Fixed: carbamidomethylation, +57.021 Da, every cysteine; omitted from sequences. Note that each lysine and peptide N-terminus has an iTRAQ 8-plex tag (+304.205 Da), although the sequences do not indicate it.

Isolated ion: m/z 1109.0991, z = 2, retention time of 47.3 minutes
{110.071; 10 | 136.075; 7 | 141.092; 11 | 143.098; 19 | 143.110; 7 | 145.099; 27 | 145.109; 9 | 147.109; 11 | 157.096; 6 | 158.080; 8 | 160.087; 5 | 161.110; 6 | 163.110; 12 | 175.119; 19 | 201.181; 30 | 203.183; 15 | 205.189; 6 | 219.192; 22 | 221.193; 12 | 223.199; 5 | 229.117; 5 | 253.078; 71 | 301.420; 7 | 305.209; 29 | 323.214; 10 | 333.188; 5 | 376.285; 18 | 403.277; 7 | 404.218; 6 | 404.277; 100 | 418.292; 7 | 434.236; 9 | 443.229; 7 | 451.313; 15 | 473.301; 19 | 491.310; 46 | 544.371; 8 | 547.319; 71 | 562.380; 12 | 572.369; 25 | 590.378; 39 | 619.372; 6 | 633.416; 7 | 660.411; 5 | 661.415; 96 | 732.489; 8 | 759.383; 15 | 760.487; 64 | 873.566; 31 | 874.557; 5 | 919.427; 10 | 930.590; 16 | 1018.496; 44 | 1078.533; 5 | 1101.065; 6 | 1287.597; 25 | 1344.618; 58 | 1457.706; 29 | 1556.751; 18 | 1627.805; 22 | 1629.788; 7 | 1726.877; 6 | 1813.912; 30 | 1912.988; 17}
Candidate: VSVAVLGPGDVCPDLTASR
Estimated confidence: almost certain
Competing matches: none
PTMs: only the fixed ones
Share of listed intensity explained: 64%
Cleavages seen: 13 of 18
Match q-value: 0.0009
Protein: Putative myoferlin-like isoform X18 (C7M84_014235, A0A3R7LY39)
Location: 172-190
Species: Penaeus vannamei
Identified fragments: 175.119 (y1), 229.117 (internal DL), 333.188 (y3), 376.285 (a1), 404.277 (b1), 434.236 (y4), 473.301 (b2-H2O), 491.310 (b2), 547.319 (y5), 562.380 (a3), 572.369 (b3-H2O), 590.378 (b3), 661.415 (b4), 732.489 (a5), 760.487 (b5), 873.566 (b6), 919.427 (y8), 930.590 (b7), 1018.496 (y9), 1287.597 (y12), 1344.618 (y13), 1457.706 (y14), 1556.751 (y15), 1627.805 (y16), 1726.877 (y17), 1813.912 (y18)

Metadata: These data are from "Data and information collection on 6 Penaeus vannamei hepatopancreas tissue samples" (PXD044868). This sample is of Penaeus vannamei origin. Experimental condition: material: hepatopancreas; treatment: white spot syndrome virus infection; time: 12 h post infection. Digested with trypsin. For these measurements the instrument was Q Exactive HF.